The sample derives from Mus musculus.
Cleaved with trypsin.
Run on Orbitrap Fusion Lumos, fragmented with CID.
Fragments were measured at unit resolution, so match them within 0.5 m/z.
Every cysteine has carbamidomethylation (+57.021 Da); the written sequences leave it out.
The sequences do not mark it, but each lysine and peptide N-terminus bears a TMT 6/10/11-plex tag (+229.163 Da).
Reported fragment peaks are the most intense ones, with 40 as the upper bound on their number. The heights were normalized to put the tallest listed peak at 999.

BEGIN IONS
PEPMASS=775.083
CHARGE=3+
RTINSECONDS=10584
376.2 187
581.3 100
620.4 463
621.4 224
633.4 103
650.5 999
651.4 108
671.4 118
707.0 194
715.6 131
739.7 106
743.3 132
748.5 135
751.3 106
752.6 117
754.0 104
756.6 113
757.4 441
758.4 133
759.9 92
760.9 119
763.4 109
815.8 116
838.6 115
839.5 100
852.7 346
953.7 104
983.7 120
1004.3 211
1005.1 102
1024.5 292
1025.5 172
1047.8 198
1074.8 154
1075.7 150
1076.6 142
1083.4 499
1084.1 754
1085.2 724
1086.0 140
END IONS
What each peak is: nothing assigned
First choice: no confident match
Precursor neutral mass: 2322.227 Da